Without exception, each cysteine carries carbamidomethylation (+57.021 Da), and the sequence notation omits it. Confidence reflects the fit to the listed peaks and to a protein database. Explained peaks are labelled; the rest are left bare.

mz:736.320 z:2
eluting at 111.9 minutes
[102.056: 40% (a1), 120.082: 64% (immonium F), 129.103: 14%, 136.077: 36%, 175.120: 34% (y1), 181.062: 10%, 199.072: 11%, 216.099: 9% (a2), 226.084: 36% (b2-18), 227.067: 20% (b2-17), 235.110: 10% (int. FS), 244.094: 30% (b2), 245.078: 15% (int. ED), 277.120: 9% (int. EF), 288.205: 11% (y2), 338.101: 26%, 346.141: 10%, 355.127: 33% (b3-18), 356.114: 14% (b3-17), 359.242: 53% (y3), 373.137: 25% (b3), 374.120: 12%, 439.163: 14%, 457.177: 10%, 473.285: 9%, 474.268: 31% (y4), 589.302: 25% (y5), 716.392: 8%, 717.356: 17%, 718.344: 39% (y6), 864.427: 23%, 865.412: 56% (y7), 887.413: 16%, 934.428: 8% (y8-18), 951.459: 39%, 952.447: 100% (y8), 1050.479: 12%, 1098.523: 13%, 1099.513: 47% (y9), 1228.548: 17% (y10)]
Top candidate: ENEFSFEDN(+0.98)AIR - 0.90
Theoretical neutral mass: 1470.6263 Da
Bond coverage: 10 of 11
Neutral mass: 1470.625 Da

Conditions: The sample is from Homo sapiens. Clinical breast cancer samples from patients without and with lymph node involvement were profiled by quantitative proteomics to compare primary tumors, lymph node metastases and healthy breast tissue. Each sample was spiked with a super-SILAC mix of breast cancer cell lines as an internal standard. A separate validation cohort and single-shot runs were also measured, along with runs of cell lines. Conditions of this sample: strain: HMEC; material: cell line. Digestion: trypsin. These are HCD spectra.